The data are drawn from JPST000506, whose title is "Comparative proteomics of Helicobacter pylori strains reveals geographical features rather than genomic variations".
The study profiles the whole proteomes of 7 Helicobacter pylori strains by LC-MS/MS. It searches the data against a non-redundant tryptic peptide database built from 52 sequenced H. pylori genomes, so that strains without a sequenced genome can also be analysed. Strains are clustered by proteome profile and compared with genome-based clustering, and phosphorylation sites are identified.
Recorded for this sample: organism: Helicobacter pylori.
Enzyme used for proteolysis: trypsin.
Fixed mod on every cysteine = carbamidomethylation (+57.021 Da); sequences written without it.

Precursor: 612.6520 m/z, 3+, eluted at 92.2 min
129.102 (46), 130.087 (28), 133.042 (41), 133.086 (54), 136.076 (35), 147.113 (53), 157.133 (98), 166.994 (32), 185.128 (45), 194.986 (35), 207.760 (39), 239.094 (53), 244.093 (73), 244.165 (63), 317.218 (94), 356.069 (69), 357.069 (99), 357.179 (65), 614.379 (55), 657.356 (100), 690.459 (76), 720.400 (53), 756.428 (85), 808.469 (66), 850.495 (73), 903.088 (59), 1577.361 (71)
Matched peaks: y1-18 at 129.102, y1-17 at 130.087, C(cam) immonium at 133.042, y1 at 147.113, a2 at 157.133, b2 at 185.128, y3 at 317.218, y6 at 690.459, y7 at 850.495
ID: ALQAECIEACFLIGLK
ID confidence: toss-up
Next best: ALQAECLEACFLIGLK (toss-up)
These differ only by I and L, which have the same mass.
Measured neutral mass: 1834.934 Da